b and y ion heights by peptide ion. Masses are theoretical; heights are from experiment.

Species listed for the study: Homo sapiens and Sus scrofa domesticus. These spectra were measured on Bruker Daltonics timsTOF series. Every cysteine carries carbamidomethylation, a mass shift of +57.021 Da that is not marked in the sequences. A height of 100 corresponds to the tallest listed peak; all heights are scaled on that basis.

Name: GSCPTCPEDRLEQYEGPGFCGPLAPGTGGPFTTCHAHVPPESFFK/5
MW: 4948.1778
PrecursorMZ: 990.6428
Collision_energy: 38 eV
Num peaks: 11
528.28 40 y4
637.27 69 b11(2+)
657.32 41 y5
851.43 26 y7
950.50 50 y8
1090.95 27 b19(2+)
1136.04 100 y21(2+)
1170.97 50 b20(2+)
1171.55 56 y22(2+)
1199.48 83 b21(2+)
1276.62 55 y24(2+)

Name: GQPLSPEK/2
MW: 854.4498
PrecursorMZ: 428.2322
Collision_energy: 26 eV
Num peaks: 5
276.16 40 y2
373.21 65 y3
460.24 20 y4
573.32 20 y5
670.38 100 y6

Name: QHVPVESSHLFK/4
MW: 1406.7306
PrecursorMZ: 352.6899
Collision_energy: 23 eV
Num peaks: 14
266.12 67 b2
294.18 28 y2
316.18 65 y5(2+)
359.70 35 y6(2+)
365.19 36 b3
407.27 29 y3
462.25 50 b4
522.28 65 y9(2+)
544.32 50 y4
561.31 40 b5
631.36 73 y5
718.39 61 y6
847.43 100 y7
946.50 16 y8

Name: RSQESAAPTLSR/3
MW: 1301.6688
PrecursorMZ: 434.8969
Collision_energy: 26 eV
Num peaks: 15
262.15 29 y2
287.17 23 y5(2+)
358.21 10 y7(2+)
372.20 35 b3
375.24 42 y3
476.28 33 y4
501.24 45 b4
573.34 100 y5
588.27 34 b5
644.37 23 y6
659.31 48 b6
715.41 35 y7
730.35 38 b7
802.44 26 y8
1041.53 4 b10

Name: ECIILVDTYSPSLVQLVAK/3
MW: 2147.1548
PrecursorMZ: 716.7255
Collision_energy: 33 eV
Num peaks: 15
403.16 23 b3
477.80 54 y9(2+)
516.25 66 b4
521.32 41 y10(2+)
558.36 22 y5
602.85 56 y11(2+)
629.33 100 b5
657.43 49 y6
728.40 30 b6
770.51 35 y7
843.43 14 b7
857.55 31 y8
944.48 26 b8
954.60 35 y9
1041.63 43 y10

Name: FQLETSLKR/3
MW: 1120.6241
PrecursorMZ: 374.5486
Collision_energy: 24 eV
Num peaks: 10
276.13 26 b2
303.21 28 y2
389.22 29 b3
416.30 31 y3
423.76 38 y7(2+)
474.26 18 b8(2+)
503.33 76 y4
604.38 100 y5
733.42 74 y6
846.50 42 y7

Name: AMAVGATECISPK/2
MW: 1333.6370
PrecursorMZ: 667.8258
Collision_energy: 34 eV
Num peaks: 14
244.17 100 y2
274.12 96 b3
331.20 46 y3
373.19 48 b4
430.21 37 b5
501.25 45 b6
604.31 43 y5
731.34 53 b8
733.35 76 y6
834.40 37 y7
905.44 41 y8
962.46 56 y9
1061.53 35 y10
1132.57 39 y11

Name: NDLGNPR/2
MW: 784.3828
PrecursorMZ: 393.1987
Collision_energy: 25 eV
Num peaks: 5
272.17 26 y2
386.21 12 y3
443.24 100 y4
556.32 52 y5
671.35 23 y6

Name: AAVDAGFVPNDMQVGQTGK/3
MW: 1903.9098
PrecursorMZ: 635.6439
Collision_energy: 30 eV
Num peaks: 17
357.18 62 b4
428.21 71 b5
485.24 72 b6
490.26 53 y5
587.78 62 y11(2+)
589.33 100 y6
632.30 64 b7
637.31 50 y12(2+)
717.39 61 y7
731.37 55 b8
774.88 42 y15(2+)
848.43 57 y8
963.46 9 y9
1057.49 21 b11
1077.50 40 y10
1174.55 23 y11
1273.62 38 y12

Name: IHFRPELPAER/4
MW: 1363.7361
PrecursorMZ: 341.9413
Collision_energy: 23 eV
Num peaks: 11
251.15 89 b2
304.16 48 y2
375.20 85 y3
390.71 79 b6(2+)
398.22 67 b3
472.25 73 y4
554.32 45 b4
557.80 77 y9(2+)
651.37 16 b5
780.42 100 b6
893.50 39 b7

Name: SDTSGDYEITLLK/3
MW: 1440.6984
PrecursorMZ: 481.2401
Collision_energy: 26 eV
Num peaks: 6
474.33 48 y4
587.41 92 y5
716.46 100 y6
726.26 99 b7
855.30 35 b8
879.52 34 y7

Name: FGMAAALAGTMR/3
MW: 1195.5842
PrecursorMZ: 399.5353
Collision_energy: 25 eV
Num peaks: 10
306.16 24 y2
336.14 50 b3
407.21 24 y3
464.23 81 y4
478.21 11 b5
535.27 100 y5
549.25 21 b6
648.35 15 y6
719.39 18 y7
790.42 16 y8

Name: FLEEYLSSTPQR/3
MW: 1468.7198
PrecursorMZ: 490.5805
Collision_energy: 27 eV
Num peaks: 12
261.16 47 b2
303.18 18 y2
390.20 28 b3
400.23 100 y3
476.25 23 y8(2+)
501.28 31 y4
519.24 31 b4
588.31 39 y5
675.34 45 y6
682.31 19 b5
882.42 26 b7
951.49 26 y8

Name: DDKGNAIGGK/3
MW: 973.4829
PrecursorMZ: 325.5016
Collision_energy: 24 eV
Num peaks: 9
204.13 100 y2
261.16 77 y3
359.16 42 b3
374.24 36 y4
416.18 74 b4
445.28 36 y5
530.22 84 b5
601.26 53 b6
616.34 56 y7